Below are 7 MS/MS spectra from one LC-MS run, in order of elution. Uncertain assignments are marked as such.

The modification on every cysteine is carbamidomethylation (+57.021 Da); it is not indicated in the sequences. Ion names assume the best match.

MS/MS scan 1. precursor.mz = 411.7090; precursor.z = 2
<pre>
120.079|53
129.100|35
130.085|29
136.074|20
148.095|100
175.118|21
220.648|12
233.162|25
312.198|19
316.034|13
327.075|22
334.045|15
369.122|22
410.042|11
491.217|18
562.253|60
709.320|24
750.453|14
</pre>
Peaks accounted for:
175.118 → y1
491.217 → y4
562.253 → y5
709.320 → y6
233.162 → a2
120.079 → F immonium
Candidate: LFASNDR 0.90
Formula: C35H55N11O12
Precursor mass error: +0.3 ppm
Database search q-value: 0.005

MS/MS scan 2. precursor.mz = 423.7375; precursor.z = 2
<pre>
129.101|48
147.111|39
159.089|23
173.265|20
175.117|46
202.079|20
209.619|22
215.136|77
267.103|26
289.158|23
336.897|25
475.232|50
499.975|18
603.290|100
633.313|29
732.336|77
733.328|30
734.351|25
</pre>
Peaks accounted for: nothing assigned
Candidate: unidentified

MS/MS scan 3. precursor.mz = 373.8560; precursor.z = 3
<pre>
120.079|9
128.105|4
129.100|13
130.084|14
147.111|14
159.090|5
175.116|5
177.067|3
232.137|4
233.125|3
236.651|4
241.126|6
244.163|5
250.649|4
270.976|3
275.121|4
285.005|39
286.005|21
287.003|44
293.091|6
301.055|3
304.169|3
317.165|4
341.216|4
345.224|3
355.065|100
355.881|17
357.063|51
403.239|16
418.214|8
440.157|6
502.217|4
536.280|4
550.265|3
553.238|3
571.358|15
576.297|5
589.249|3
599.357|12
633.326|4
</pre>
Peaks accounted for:
175.116 → y1
232.137 → y2
418.214 → y3
502.217 → b4
589.249 → b5
159.090 → W immonium
Candidate: RESESLWGR 0.80 / something else 0.20

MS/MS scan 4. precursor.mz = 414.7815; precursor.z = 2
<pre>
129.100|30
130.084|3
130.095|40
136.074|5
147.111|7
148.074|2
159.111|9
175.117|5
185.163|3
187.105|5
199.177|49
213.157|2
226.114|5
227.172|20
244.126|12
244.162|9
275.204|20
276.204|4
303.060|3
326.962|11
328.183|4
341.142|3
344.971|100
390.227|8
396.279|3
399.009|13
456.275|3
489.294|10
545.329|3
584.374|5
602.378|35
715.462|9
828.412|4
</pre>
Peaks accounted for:
147.111 → y1
275.204 → y2
390.227 → y3
489.294 → y4
602.378 → y5
715.462 → y6
227.172 → b2
129.100 → y1-H2O
130.084 → y1-NH3
584.374 → y5-H2O
199.177 → a2
328.183 → internal-LVD
456.275 → internal-LVDK
Candidate: LLLVDKK 0.95
Formula: C39H73N9O10
Precursor mass error: +0.5 ppm
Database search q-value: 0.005

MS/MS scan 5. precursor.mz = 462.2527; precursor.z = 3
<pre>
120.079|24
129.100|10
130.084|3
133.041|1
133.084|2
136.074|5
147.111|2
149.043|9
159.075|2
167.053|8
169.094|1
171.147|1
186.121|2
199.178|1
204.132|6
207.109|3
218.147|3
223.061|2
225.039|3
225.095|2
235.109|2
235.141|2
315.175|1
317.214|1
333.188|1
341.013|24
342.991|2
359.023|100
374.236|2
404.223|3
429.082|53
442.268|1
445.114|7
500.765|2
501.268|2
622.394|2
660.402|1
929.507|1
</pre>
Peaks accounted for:
147.111 → y1
622.394 → y5
929.507 → y7
500.765 → y8(2+)
130.084 → y1-NH3
159.075 → a2
120.079 → F immonium
501.268 → y8(2+) iso1
Candidate: ADVVACFPHLKK 0.55 / something else 0.45

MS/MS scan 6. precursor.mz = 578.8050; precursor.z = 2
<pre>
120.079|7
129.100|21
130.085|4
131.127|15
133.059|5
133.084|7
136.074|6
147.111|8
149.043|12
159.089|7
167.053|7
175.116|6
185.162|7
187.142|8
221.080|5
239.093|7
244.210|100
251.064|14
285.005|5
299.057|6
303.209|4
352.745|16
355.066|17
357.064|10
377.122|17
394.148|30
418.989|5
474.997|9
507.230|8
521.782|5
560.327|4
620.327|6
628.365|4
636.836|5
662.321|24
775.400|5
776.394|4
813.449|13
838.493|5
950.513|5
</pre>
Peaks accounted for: nothing assigned
Candidate: none found

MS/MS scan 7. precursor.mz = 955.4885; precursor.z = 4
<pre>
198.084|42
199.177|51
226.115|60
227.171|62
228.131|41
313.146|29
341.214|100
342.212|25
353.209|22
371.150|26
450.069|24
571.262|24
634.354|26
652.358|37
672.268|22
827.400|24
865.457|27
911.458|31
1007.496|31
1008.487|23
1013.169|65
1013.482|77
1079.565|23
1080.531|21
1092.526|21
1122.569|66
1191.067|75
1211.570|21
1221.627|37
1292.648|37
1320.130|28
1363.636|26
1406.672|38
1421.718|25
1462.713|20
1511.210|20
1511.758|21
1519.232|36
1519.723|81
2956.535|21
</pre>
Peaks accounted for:
827.400 → y6
1211.570 → y9
911.458 → y14(2+)
1191.067 → y19(2+)
1406.672 → y24(2+)
1519.232 → y26(2+)
1013.169 → y26(3+)
1122.569 → y30(3+)
227.171 → b2
341.214 → b3
652.358 → b7-NH3
1221.627 → b13-NH3
199.177 → a2
1519.723 → y26(2+) iso1
Candidate: LLNLGSALPQSSGSLPTSHHQQLLQQQQQQHMQR 0.90
Formula: C161H264N54O52S
Precursor mass error: -3.8 ppm
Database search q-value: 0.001

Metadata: The material is from Arabidopsis thaliana. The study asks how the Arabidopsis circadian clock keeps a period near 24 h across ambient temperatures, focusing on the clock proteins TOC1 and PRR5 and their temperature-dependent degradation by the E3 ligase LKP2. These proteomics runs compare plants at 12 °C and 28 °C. The proteins were cleaved with trypsin. Instrument: Orbitrap Exploris 480, HCD.